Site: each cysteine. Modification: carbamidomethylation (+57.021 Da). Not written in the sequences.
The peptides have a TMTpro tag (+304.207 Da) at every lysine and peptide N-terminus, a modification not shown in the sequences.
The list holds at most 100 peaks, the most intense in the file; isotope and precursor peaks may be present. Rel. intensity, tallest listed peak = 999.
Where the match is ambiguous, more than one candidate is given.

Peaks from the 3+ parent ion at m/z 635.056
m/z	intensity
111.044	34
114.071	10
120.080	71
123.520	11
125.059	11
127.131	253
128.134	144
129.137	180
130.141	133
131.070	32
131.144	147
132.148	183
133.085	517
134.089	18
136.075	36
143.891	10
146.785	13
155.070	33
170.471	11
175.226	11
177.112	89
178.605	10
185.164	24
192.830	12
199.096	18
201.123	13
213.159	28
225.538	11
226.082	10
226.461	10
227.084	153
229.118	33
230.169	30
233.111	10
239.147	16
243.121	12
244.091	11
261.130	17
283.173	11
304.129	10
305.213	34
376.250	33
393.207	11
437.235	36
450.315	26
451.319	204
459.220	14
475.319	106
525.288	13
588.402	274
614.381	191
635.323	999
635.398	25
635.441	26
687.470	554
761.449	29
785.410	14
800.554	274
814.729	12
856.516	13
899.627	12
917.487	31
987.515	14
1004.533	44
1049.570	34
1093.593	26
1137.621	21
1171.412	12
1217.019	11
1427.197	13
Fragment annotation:
451.319,y(1)
614.381,y(2)
761.449,y(3)
1004.533,y(5)
376.250,b(1)
588.402,b(3)
687.470,b(4)
800.554,b(5)
899.627,b(6)
987.515,y(5)-NH3
185.164,int. LV-CO
201.123,int. VE-CO
213.159,int. LV
226.082,int. EN-H2O
229.118,int. VE
244.091,int. EN
120.080,Imm-F
136.075,Imm-Y
305.213,cleaved tag
127.131,tag reporter
128.134,tag reporter
129.137,tag reporter
130.141,tag reporter
131.144,tag reporter
132.148,tag reporter
Match: ALVVLVENFYK
Posterior probability: 95%
Chemical formula: C79[13C]14H149N15[15N]4O22
Intensity explained: 53%
Cleavages seen: 8 of 10
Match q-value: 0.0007

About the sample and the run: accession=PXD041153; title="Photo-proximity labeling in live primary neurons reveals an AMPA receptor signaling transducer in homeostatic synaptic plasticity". The sample analysed here came from Rattus norvegicus. Photo-proximity labeling with antibody-conjugated flavin photocatalysts was used in live primary rat neurons to biotinylate and recover proteins near the GluA1 subunit of AMPA receptors. Enriched proteins were quantified by TMT multiplexed proteomics to find interactors, leading to a calcium sensor involved in homeostatic plasticity. Experimental condition: material: primary neurons. Proteolysis: trypsin. Acquisition was done on Orbitrap Exploris 480. Fragment peaks have been charge-reduced to 1+ wherever their charge could be determined.